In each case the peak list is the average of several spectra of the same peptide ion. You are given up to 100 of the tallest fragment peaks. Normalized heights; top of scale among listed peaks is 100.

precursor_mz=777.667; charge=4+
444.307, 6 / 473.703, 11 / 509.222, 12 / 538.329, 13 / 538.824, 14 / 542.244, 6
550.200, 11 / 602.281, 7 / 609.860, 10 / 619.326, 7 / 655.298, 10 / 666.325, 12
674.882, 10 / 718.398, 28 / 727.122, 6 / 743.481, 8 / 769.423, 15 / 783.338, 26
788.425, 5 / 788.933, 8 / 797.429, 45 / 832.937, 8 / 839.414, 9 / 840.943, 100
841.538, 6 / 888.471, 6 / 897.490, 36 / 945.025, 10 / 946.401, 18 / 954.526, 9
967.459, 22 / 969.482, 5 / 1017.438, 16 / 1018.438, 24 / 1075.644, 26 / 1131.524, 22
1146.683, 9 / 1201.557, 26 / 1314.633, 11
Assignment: ALPEIQGEEYALLSGTSMAAPHVAGVAALIK, probability 0.90
Formula: C139H227N35O43S | Calculated mass: 3106.6373 Da | Explained intensity: 60% | Backbone bonds with an ion: 11 of 30
Peak labels: 444.307 [y4]; 538.329 [y11++]; 538.824 [y11++ M+1]; 674.882 [y14++]; 718.398 [y15++]; 788.425 [y17-H2O++]; 788.933 [y17-H2O++ M+1]; 797.429 [y17++]; 840.943 [y18++]; 841.538 [y9]; 888.471 [y19-H2O++]; 897.490 [y19++]; 945.025 [y20-H2O++]; 967.459 [b9]; 1075.644 [y11]; 1146.683 [y12]; 1201.557 [b11]; 1314.633 [b12]

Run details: The sample is from Zea mays. Fragmentation type: CID.